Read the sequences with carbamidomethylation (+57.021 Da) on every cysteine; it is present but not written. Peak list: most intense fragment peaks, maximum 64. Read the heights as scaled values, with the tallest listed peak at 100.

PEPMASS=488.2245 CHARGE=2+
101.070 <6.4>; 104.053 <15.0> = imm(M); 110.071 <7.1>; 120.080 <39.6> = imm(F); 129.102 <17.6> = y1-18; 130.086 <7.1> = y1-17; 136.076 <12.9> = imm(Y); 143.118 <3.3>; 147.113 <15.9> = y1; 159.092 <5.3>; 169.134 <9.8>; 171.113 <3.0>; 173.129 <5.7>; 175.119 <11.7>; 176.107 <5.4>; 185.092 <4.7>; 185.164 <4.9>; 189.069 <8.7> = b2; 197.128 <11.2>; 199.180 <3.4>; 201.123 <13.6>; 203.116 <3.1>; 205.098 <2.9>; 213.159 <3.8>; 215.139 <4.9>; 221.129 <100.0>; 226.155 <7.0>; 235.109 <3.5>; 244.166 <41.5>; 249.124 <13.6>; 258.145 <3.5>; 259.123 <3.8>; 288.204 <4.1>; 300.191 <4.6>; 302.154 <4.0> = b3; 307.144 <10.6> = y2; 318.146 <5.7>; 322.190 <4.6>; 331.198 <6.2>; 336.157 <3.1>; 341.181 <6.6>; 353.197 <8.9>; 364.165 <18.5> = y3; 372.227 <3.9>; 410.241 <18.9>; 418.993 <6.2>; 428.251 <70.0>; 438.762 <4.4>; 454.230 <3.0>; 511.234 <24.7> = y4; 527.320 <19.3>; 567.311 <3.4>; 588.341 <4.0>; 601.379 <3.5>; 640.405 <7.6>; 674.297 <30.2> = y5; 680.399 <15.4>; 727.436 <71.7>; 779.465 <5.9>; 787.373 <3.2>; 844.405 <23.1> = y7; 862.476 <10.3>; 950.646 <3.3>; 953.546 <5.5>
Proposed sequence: MGIYFGCK
Probability correct: 99%
Elemental formula: C44H66N10O11S2
Theoretical neutral mass: 974.4354 Da
Error: -1.0 ppm
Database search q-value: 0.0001
Observed mass: 974.434 Da

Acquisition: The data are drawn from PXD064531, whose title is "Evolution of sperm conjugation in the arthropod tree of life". Sample conditions: organism: Cuerna striata; material: spermatostyles (pooled from several males); extract: SDS-PAGE gel slice, in-gel tryptic digest; fraction: gel slice 3. Digestion enzyme: trypsin. The experiment used Orbitrap Fusion Lumos as its mass spectrometer.